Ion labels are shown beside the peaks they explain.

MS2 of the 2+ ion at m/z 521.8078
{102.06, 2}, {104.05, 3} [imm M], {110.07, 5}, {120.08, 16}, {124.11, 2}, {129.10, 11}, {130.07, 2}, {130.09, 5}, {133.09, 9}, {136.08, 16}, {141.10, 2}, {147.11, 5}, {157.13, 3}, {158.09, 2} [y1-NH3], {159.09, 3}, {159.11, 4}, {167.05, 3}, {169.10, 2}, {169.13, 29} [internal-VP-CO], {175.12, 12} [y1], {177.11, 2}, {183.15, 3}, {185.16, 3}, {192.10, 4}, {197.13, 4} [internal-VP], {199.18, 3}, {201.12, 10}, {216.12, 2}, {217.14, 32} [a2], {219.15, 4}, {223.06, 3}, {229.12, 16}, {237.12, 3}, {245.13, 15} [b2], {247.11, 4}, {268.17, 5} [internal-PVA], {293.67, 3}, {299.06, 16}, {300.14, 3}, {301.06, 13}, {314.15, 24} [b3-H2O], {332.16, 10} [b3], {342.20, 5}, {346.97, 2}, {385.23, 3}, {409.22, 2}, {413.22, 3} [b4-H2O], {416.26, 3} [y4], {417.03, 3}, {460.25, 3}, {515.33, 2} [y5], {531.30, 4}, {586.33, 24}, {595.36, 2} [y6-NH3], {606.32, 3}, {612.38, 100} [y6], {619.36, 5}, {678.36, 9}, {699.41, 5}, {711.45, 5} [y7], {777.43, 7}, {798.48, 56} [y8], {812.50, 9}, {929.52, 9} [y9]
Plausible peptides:
1. IMSVPVALGR	high
Chemical formula: C46H83N13O12S; Precursor mass error: +0.5 ppm; Species: Trypanosoma brucei; Order not fixed by the main ion series: A7-G9

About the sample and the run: The specimen is from Trypanosoma brucei. Conditions of this sample: material: cells; time: bloodstream form. Cleavage enzyme: trypsin. The experiment used Q Exactive as its mass spectrometer. Fragment peaks have been charge-reduced to 1+ wherever their charge could be determined.